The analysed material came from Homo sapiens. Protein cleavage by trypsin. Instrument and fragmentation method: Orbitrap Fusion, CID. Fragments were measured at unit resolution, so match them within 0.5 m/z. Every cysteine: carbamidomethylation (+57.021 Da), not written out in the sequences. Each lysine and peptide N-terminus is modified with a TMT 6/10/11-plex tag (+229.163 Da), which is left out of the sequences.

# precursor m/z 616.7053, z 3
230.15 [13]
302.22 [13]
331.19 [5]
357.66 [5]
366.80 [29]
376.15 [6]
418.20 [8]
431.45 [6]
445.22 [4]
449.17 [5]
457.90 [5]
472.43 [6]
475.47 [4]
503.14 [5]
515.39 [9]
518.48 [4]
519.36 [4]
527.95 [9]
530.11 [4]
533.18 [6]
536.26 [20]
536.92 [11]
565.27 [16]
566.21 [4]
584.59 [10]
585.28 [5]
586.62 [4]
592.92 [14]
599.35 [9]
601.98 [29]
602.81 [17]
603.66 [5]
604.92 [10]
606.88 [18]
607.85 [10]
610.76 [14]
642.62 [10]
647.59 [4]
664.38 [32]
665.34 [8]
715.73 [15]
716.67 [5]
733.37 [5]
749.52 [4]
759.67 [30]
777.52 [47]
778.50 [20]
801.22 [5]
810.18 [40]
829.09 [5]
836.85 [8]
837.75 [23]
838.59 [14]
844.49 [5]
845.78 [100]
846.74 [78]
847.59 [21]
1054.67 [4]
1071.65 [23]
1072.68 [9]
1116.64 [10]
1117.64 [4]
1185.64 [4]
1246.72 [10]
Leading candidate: TSFVLPLEEAKR
ID confidence: almost certain, 99%
Explained intensity: 43%; Backbone bonds with an ion: 9 of 11; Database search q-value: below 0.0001; Protein match: S-adenosylmethionine-dependent nucleotide dehydratase RSAD2 (RSAD2, Q8WXG1); Residues: 96-107; Taxon: Homo sapiens; Measured neutral mass: 1847.094 Da
What each peak is:
m/z 777.52: b(5)
m/z 664.38: b(4)
m/z 759.67: y(11)++
m/z 366.80: y(4)++
m/z 837.75: b(11)++
m/z 1071.65: y(7)
m/z 536.26: y(7)++
m/z 778.50: b(5) M+1
m/z 565.27: b(3)
m/z 715.73: y(10)++
m/z 610.76: prec-H2O+++
m/z 592.92: y(8)++
m/z 302.22: y(3)++
m/z 1116.64: b(8)
m/z 642.62: y(9)++
m/z 515.39: y(2)-NH3
m/z 1072.68: y(7) M+1
m/z 665.34: b(4) M+1
m/z 418.20: b(2)
m/z 431.45: y(5)++
m/z 331.19: b(1)
m/z 844.49: y(5)-NH3
m/z 1054.67: y(7)-NH3
m/z 749.52: a(5)
m/z 566.21: b(3) M+1
m/z 1117.64: b(8) M+1